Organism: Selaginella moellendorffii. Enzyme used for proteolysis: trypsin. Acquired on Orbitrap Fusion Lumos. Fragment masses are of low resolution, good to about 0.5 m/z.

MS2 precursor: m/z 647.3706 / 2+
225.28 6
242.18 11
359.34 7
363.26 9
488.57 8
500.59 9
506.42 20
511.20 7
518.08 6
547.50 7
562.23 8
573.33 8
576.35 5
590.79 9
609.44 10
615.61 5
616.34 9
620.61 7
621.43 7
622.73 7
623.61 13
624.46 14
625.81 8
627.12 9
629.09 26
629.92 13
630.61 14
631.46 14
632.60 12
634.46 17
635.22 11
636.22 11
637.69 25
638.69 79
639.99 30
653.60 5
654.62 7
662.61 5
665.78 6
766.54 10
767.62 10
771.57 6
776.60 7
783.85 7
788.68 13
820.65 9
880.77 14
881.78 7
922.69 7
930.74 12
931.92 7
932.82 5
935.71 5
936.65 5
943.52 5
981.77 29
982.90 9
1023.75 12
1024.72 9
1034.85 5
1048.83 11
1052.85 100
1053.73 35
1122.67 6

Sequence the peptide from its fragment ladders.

Precursor neutral mass is 1292.727 Da (m/z 647.3706, charge state 2+).

y ions, from the C-terminus, starting at water plus a proton (19.018):
y? 359.34: +340.32 = residues left unassigned
y? 506.42: +147.08 = F
y? 653.60: +147.18 = F
y? 766.54: +112.94 = L/I
y? 880.77: +114.23 = N
y? 981.77: +101.00 = T
y? 1052.85: +71.08 = A
End of the y ladder to MH+: 240.88 = a mass that would fit K/Q + L/I

b ions, from the N-terminus, starting at a proton (1.007):
b2 242.18: +241.17 = a mass that would fit K/Q + L/I
b? 788.68: +546.50 = residues left unassigned
b? 935.71: +147.03 = F
b? 1048.83: +113.12 = L/I
Between the last b ion and the whole peptide (MH+ - H2O): 226.89 = a mass that would fit A + R, or K/Q + V, or L/I + N

Reading, N- to C-terminus: [gap 241.17]ATNLFFL[gap 226.89] (unresolved stretches are given as masses). I and L are not distinguished.

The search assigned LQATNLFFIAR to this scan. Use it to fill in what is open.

241.17 Da is LQ, whose residues add up to 241.143.
226.89 Da is AR, whose residues add up to 227.138.
Total: 1292.724 Da calculated, 1292.727 Da from the precursor.

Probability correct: 0.99
Fragment annotation:
y(9) 1052.85
parent-H2O^2 638.69
y(9)+i 1053.73
y(8) 981.77
y(4) 506.42
b(6)-NH3 624.46
y(7) 880.77
b(6)-H2O 623.61
b(7) 788.68
b(9) 1048.83
b(2) 242.18
y(6) 766.54
y(8)+i 982.90
y(4)-H2O 488.57
y(7)+i 881.78
y(3) 359.34
b(2)-NH3 225.28
b(7)-NH3 771.57
b(8) 935.71
y(9)-H2O 1034.85
y(5) 653.60